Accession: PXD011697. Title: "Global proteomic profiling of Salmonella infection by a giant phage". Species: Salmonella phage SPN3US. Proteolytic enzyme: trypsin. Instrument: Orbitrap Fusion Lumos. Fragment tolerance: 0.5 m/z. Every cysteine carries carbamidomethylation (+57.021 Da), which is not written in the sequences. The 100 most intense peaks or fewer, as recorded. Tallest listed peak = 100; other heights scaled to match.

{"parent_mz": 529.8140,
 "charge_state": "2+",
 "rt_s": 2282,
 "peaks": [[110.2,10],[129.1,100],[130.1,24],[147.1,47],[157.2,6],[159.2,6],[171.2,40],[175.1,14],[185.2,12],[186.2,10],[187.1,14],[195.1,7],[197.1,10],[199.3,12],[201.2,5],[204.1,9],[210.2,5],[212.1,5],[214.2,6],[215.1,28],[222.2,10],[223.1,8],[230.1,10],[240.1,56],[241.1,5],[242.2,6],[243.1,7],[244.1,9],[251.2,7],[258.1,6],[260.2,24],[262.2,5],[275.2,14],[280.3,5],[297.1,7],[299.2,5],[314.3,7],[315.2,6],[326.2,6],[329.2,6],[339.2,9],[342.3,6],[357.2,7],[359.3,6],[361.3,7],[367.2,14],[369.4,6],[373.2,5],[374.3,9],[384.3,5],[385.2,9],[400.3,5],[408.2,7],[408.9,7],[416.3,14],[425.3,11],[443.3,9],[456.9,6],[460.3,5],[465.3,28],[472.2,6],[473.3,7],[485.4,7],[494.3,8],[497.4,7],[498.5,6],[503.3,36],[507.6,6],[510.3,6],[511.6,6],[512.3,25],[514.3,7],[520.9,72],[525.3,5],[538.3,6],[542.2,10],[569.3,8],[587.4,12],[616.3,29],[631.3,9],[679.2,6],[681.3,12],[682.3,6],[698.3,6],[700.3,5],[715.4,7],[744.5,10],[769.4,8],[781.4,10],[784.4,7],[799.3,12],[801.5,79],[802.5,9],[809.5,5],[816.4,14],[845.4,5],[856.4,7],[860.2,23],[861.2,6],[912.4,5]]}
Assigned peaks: 129.1 is y(1)-H2O | 147.1 is y(1) | 230.1 is a(2) | 240.1 is b(2)-H2O | 242.2 is y(2)-H2O | 258.1 is b(2) | 260.2 is y(2) | 297.1 is b(3)-H2O | 315.2 is b(3) | 342.3 is y(3)-NH3 | 359.3 is y(3) | 416.3 is y(4) | 425.3 is b(4)-H2O | 443.3 is b(4) | 465.3 is y(9)++ | 485.4 is y(5)-H2O | 503.3 is y(5) | 520.9 is parent-H2O++ | 538.3 is b(5)-H2O | 616.3 is y(6) | 700.3 is b(7) | 744.5 is y(7) | 781.4 is b(8)-H2O | 784.4 is y(8)-NH3 | 799.3 is b(8) | 801.5 is y(8) | 802.5 is y(8) isotope
Interpretation: EKGQISGVIK (moderate, 65%); else EKGQLSGVIK (very weak, 35%)
Precursor neutral mass: 1057.613 Da